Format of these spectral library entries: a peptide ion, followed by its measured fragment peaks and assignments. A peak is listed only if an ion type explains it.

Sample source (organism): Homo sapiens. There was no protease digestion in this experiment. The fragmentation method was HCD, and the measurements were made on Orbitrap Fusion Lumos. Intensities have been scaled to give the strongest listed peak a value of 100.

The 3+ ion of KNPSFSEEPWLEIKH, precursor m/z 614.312
110.072 32 Imm-H
120.081 49 Imm-F
156.077 100 y1
159.092 27 Imm-W
217.082 9 internal SE
226.119 18 b2-NH3
242.186 17 internal IK
243.134 10 internal LE
243.146 17 b2
256.145 24 internal PW-CO
284.140 35 internal PW
284.171 25 y2
397.224 9 internal PWL
397.256 21 y3
429.215 12 internal WLE
461.762 74 y7(2+)
517.278 11 y8-H2O(2+)
526.266 26 internal EPWL
526.300 26 y4
548.236 11 internal PSFSE
574.300 18 b5
643.321 14 b6-H2O
661.332 16 b6
677.279 20 internal PSFSEE
767.450 16 internal PWLEIK
790.373 45 b7
799.904 19 y13(2+)
825.466 27 y6
902.393 10 b8-NH3
919.418 56 b8
922.517 53 y7
Reliability: 99%